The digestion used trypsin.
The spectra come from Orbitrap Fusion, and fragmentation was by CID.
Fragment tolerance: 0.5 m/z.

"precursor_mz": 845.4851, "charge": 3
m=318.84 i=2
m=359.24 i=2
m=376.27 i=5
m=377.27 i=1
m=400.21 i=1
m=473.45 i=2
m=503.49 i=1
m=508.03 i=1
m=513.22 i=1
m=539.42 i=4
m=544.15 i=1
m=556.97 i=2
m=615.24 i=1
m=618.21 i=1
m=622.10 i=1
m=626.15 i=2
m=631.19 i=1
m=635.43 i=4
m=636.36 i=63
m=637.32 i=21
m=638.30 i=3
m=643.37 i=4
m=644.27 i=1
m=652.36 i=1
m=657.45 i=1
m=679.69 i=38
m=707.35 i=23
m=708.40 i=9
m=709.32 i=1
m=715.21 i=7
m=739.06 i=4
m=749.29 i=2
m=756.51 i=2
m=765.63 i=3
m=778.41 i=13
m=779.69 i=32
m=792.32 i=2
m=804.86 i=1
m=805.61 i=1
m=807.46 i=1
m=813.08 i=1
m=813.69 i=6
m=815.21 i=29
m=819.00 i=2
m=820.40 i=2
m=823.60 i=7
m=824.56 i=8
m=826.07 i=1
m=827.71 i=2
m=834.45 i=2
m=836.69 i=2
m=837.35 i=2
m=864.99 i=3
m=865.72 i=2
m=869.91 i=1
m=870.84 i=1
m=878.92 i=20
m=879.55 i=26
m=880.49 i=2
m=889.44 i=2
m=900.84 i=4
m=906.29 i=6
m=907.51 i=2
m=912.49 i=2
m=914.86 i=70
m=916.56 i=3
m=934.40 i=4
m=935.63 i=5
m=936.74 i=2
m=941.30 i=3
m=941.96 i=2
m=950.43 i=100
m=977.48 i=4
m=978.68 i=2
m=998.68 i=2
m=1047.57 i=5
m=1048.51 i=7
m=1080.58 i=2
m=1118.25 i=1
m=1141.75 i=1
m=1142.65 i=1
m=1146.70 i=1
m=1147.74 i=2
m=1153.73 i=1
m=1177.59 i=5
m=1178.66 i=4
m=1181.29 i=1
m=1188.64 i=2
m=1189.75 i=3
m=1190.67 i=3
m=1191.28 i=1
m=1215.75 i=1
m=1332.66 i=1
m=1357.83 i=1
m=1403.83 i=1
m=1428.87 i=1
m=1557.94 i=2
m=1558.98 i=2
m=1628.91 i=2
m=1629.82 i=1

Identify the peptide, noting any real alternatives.
- [TMT6plex]-AVIRPYLVTDAEAQAAPYK[TMT6plex]	very high

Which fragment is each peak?
376.27: y1, 539.42: y2, 636.36: y3, 318.84: y3 2+, 707.35: y4, 778.41: y5, 977.48: y7, 1177.59: y9, 679.69: b10 2+, 779.69: b12 2+, 1628.91: b13, 815.21: b13 2+, 878.92: b14 2+, 914.86: b15 2+, 950.43: b16 2+, 359.24: y1-NH3, 377.27: y1 M+1, 637.32: y3 M+1, 708.40: y4 M+1, 978.68: y7 M+1, 1178.66: y9 M+1, 1629.82: b13 M+1

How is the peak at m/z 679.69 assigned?
The signal at m/z 679.69 corresponds to b10 2+, namely the first 10 residues (AVIRPYLVTD), charge 2+.

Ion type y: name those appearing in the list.
y1, y2, y3, y4, y5, y7 and y9.

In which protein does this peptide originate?
pyruvate dehydrogenase (NADP(+)) (B0F472), residues 705 to 723 (shared; other genes: 1).

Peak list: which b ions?
b10, b12, b13, b14, b15 and b16.